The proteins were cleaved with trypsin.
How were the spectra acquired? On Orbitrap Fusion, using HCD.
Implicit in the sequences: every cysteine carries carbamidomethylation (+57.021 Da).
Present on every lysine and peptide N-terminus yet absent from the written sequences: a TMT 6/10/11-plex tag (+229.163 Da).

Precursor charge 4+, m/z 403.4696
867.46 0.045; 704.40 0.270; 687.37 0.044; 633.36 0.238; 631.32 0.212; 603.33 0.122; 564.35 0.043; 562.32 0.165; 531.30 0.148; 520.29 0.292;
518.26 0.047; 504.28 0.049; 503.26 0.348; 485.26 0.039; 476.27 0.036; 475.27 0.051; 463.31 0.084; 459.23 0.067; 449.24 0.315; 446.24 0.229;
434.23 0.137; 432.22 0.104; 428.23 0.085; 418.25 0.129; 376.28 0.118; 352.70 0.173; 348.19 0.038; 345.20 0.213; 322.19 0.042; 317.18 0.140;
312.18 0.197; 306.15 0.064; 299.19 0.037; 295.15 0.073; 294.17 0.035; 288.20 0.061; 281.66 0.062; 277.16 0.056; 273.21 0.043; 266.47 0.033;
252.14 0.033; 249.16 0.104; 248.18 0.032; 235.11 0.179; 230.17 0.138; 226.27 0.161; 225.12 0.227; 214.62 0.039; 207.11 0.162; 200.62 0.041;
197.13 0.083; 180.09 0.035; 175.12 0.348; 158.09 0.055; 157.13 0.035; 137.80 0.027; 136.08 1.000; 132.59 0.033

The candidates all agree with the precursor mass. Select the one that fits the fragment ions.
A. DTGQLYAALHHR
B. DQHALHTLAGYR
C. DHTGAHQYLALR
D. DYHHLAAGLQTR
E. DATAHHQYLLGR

A, namely DTGQLYAALHHR. How many b and y ions match? 16 for A, 2 for B, 3 for C, 2 for D and 2 for E.

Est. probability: 0.99
Annotation: {"Y immonium": 136.08, "y1-NH3": 158.09, "y1": 175.12, "YA-CO internal": 207.11, "y3 2+": 225.12, "cleaved tag": 230.17, "YA internal": 235.11, "LY-CO internal": 249.16, "LY internal": 277.16, "y4 2+": 281.66, "y2-H2O": 294.17, "y2-NH3": 295.15, "YAA internal": 306.15, "y2": 312.18, "y5 2+": 317.18, "ALH internal": 322.19, "b1": 345.20, "LYA internal": 348.19, "y6 2+": 352.70, "a2": 418.25, "b2-H2O": 428.23, "y7 2+": 434.23, "b2": 446.24, "y3": 449.24, "a3": 475.27, "b3-H2O": 485.26, "b3": 503.26, "y4": 562.32, "a4": 603.33, "b4": 631.32, "y5": 633.36, "y6-NH3": 687.37, "y6": 704.40, "y7": 867.46}